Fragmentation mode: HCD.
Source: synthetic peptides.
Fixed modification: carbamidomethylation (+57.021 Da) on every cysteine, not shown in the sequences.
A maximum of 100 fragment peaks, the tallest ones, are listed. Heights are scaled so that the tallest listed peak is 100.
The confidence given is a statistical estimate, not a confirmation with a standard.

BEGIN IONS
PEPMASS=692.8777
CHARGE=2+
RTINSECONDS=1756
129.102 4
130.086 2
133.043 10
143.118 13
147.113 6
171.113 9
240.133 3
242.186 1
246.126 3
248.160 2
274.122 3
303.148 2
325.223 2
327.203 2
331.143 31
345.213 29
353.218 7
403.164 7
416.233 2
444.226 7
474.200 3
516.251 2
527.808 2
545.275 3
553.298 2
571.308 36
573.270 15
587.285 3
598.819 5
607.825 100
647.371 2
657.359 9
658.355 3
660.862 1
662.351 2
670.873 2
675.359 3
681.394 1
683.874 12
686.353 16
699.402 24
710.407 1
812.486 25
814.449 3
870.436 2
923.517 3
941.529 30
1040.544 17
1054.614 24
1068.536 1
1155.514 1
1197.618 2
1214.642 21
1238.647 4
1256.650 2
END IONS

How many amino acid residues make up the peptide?
The peptide is 12 residues long.

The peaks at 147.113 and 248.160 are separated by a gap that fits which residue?
Peak-to-peak difference 101.047; matches threonine (T), residue mass 101.048.

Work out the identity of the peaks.
147.11 is y1+ | 248.16 is y2+ | 345.21 is y3+ | 571.31 is y5+ | 699.40 is y6+ | 812.49 is y7+ | 941.53 is y8+ | 1054.61 is y9+ | 527.81 is y9++ | 1214.64 is y10+ | 607.83 is y10++ | 657.36 is y11++ | 171.11 is b2+ | 331.14 is b3+ | 444.23 is b4+ | 573.27 is b5+ | 686.35 is b6+ | 814.45 is b7+ | 1040.54 is b9+ | 1238.65 is b11+ | 129.10 is y1-H2O+ | 130.09 is y1-NH3+ | 327.20 is y3-H2O+ | 553.30 is y5-H2O+ | 681.39 is y6-H2O+ | 923.52 is y8-H2O+ | 1197.62 is y10-NH3+ | 598.82 is y10-H2O++ | 143.12 is a2+ | 303.15 is a3+ | 416.23 is a4+ | 545.28 is a5+ | 658.36 is a6+ | 683.87 is precursor-H2O++ | 242.19 is internal LK | 246.13 is internal CL-CO | 274.12 is internal CL | 403.16 is internal CLE | 516.25 is internal CLEL | 133.04 is immonium C(cam)

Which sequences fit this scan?
AVCLELKPEPTK
Confidence in the match: high, 99%

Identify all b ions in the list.
b2, b3, b4, b5, b6, b7, b9 and b11.

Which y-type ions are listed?
y1, y2, y3, y5, y6, y7, y8, y9, y10 and y11.

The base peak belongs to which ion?
The peak at m/z 607.825 is assigned to y10++, which represents the last 10 residues (CLELKPEPTK), charge 2+.